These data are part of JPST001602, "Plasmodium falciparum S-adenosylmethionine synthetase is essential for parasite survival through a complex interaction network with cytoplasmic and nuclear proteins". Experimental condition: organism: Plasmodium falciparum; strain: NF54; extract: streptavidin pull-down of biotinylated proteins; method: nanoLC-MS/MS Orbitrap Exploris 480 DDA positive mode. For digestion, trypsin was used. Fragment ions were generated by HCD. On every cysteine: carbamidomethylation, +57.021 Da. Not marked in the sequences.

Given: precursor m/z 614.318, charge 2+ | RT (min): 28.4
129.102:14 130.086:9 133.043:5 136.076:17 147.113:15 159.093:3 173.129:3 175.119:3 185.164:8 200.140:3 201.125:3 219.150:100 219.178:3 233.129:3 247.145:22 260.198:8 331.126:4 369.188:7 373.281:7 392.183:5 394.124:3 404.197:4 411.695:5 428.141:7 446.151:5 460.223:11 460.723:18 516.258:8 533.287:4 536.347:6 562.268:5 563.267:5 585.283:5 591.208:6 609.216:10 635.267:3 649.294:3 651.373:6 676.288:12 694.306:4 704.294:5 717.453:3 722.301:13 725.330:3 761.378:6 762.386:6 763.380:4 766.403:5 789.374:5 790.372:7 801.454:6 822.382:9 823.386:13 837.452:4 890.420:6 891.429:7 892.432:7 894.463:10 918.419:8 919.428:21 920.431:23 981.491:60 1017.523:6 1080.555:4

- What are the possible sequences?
  FVSGADDYLIK
Assignment confidence: near certain

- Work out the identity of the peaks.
  y1-18 at 129.102 | y1-17 at 130.086 | Y immonium at 136.076 | y1 at 147.113 | a2 at 219.150 | b2 at 247.145 | y2 at 260.198 | int SGAD at 331.126 | y3 at 373.281 | int DYL at 392.183 | int DDY at 394.124 | y4 at 536.347 | y5 at 651.373 | y6 at 766.403 | y8 at 894.463 | y9 at 981.491 | y10 at 1080.555

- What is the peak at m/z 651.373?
  m/z 651.373 is assigned as y5, that is, the last 5 residues (DYLIK), charge 1+.

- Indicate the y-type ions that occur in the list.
  y1, y2, y3, y4, y5, y6, y8, y9 and y10.